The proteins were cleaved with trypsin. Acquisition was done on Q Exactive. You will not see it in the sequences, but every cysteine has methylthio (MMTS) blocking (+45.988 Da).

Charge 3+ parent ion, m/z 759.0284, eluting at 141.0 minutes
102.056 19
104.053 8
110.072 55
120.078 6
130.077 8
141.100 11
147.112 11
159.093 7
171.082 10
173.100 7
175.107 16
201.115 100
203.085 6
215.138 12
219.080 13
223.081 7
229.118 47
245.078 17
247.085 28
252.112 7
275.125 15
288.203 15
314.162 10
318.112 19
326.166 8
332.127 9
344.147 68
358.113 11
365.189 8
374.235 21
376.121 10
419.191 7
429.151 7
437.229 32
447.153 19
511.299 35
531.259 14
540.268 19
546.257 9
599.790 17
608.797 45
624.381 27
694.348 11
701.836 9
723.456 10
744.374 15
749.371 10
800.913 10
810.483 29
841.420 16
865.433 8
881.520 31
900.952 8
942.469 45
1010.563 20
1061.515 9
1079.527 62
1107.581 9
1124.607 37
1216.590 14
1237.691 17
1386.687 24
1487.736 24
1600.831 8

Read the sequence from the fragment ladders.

The neutral mass is 2274.063 Da for the 3+ precursor at m/z 759.0284.

y series from the C-terminal end, starting value H2O + H+ (19.018):
y1 147.112: +128.094 = K
y ion 511.299: +364.187 = a gap that this step does not resolve
y ion 624.381: +113.082 = L/I
y ion 723.456: +99.075 = V
y ion 810.483: +87.027 = S
y ion 881.520: +71.037 = A
y ion 1010.563: +129.043 = E
y ion 1124.607: +114.044 = N
y ion 1237.691: +113.084 = L/I
y ion 1386.687: +148.996 = C(+45.99)
y ion 1487.736: +101.049 = T
y ion 1600.831: +113.095 = L/I
End of the y ladder to MH+: 674.24 = a gap that this step does not resolve

The b series is read from the N-terminus and starts from a proton (1.007):
b2 229.118: +228.111 = possibly D + L/I, or E + V, or M + P
b3 344.147: +115.029 = D

Given the precursor mass, the b ion at 344.147 and the y ion at 1600.831 break bonds that are 331.10 apart: a gap that this step does not resolve

Sequence with mass gaps: [228.111]D[331.10]LTCLNEASVL[364.187]K. L stands for leucine or isoleucine, which have the same mass.

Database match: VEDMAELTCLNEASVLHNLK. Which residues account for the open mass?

The gap of 228.111 is VE, calculated 228.111.
The gap of 331.10 is MAE, calculated 331.120.
The gap of 364.187 is HNL, calculated 364.186.
Calculated mass 2274.069 Da; observed 2274.063 Da.

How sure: near certain, 99%
Interpreted peaks:
102.056 → immonium E
104.053 → immonium M
110.072 → immonium H
147.112 → y1
203.085 → internal-MA
215.138 → internal-LT
229.118 → b2
245.078 → internal-ED
318.112 → internal-DMA
332.127 → internal-MAE
344.147 → b3
447.153 → internal-EDMA
511.299 → y4
624.381 → y5
723.456 → y6
744.374 → y13^2
800.913 → y14^2
810.483 → y7
865.433 → y15^2
881.520 → y8
900.952 → y16^2
1010.563 → y9
1107.581 → y10-17
1124.607 → y10
1237.691 → y11
1386.687 → y12
1487.736 → y13
1600.831 → y14